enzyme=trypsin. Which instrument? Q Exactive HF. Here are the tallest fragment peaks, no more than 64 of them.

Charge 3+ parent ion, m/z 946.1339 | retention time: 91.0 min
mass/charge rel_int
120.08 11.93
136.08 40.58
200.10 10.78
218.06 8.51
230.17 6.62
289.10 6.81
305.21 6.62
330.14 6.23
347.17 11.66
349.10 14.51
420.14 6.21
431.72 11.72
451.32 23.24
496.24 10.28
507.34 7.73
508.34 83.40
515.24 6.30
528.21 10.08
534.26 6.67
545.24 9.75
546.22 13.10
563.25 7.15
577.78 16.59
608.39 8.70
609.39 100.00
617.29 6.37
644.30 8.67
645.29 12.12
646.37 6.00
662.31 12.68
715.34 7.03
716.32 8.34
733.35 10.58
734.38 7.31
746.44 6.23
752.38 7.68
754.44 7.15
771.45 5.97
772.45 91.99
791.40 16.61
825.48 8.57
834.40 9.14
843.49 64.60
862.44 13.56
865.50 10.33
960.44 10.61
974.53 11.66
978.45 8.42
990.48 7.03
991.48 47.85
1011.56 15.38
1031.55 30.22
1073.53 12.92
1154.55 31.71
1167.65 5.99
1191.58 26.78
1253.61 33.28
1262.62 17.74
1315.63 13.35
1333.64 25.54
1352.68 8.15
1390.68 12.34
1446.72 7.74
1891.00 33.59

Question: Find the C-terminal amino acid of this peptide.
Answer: Lysine (K).

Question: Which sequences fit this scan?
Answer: QAFTDVATGSLGQGLGAAC[Carbamidomethyl]GMAYTGK[TMTpro] (almost certain)

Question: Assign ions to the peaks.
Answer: y1+ = 451.32; y2+ = 508.34; y3+ = 609.39; y4+ = 772.45; y5+ = 843.49; y6+ = 974.53; y7+ = 1031.55; y8+ = 1191.58; y9+ = 1262.62; y11+ = 1390.68; y12++ = 752.38; b2+ = 200.10; b3+ = 347.17; b5+ = 563.25; b6+ = 662.31; b7+ = 733.35; b8+ = 834.40; b10+ = 978.45; b14+ = 1333.64; b15+ = 1446.72; y4-H2O+ = 754.44; y5-H2O+ = 825.48; b3-NH3+ = 330.14; b5-H2O+ = 545.24; b5-NH3+ = 546.22; b6-H2O+ = 644.30; b6-NH3+ = 645.29; b7-H2O+ = 715.34; b7-NH3+ = 716.32; b10-H2O+ = 960.44; b11-H2O+ = 1073.53; b14-H2O+ = 1315.63; int(C[Carbamidomethyl]G) = 218.06; int(AC[Carbamidomethyl]G) = 289.10; int(C[Carbamidomethyl]GM) = 349.10; int(AC[Carbamidomethyl]GM) = 420.14; imm F = 120.08; imm Y = 136.08; cleaved tag = 305.21